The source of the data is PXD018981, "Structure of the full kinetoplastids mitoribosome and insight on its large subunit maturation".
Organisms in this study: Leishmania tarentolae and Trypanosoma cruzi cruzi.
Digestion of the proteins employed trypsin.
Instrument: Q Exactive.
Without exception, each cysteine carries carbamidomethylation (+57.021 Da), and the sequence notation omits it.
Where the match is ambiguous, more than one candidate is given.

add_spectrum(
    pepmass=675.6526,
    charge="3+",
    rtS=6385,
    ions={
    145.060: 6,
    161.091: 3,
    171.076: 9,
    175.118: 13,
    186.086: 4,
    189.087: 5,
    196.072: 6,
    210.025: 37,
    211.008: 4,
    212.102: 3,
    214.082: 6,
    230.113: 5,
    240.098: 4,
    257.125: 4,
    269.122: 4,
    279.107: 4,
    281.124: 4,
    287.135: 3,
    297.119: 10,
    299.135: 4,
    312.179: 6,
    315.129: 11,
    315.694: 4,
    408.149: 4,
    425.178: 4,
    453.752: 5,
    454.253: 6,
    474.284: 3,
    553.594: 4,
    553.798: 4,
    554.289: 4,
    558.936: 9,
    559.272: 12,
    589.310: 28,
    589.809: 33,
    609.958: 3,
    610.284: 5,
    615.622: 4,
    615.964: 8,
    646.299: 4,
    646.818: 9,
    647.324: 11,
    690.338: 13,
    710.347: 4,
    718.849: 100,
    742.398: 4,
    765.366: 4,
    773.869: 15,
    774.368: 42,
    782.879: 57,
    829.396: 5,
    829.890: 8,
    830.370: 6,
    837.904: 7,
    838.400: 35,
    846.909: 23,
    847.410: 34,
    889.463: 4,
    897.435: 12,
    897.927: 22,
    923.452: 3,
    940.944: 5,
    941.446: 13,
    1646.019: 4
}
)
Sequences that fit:
  GSSTQQGSDAAEFERIWR (99%)
PTMs: none
Formula: C85H129N27O31
Theoretical neutral mass: 2023.9348 Da
Precursor error: +0.6 ppm
Intensity explained: 70%
Cleavages seen: 13 of 17
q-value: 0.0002
Order not shown by the fragments: G1-S2, A11-E12, F13-E14, I16-W17
Peak labels: [(175.118, "y1+"), (474.284, "y3+"), (315.694, "y4++"), (453.752, "y6++"), (553.798, "y8++"), (589.310, "y9++"), (646.818, "y10++"), (690.338, "y11++"), (718.849, "y12++"), (782.879, "y13++"), (846.909, "y14++"), (897.435, "y15++"), (940.944, "y16++"), (145.060, "b2+"), (742.398, "y5-NH3+"), (889.463, "y6-NH3+"), (710.347, "y12-NH3++"), (773.869, "y13-H2O++"), (774.368, "y13-NH3++"), (837.904, "y14-H2O++"), (838.400, "y14-NH3++"), (214.082, "b3-H2O+"), (315.129, "b4-H2O+"), (161.091, "internal-ST-CO"), (171.076, "internal-ST-H2O"), (186.086, "internal-QG"), (189.087, "internal-ST"), (212.102, "internal-TQ-H2O"), (230.113, "internal-TQ"), (257.125, "internal-QQ"), (589.809, "y9++ iso1"), (647.324, "y10++ iso1"), (847.410, "y14++ iso1")]